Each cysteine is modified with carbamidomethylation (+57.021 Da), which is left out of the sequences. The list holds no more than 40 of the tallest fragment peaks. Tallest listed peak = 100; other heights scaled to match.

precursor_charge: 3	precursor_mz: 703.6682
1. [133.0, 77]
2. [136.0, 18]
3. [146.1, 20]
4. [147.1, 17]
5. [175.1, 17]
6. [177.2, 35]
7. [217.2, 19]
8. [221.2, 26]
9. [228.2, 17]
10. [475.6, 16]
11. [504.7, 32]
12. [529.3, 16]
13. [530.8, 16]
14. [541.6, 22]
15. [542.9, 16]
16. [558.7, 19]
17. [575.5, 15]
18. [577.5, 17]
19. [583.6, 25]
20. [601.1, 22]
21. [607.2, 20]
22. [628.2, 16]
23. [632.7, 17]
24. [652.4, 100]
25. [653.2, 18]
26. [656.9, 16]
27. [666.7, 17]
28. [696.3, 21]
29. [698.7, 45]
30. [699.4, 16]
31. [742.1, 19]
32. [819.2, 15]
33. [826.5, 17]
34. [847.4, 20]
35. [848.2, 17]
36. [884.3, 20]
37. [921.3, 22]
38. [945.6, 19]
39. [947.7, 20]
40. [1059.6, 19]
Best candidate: TYSADLALVDFQHASEDAR (about even)
Neutral mass: 2107.983 Da
Peak labels: b2(2+) = 133.0 | imm. Y = 136.0 | y1 = 175.1 | y2-H2O = 228.2 | y9(2+) = 530.8

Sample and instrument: Sample species: Mus musculus. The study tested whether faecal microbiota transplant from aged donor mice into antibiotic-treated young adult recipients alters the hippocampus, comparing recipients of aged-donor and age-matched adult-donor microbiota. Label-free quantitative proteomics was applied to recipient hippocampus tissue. Proteins were proteolysed with trypsin. The instrument was Orbitrap Fusion ETD, and the fragmentation method was HCD. Low-resolution MS/MS; allow 0.5 m/z on fragment masses.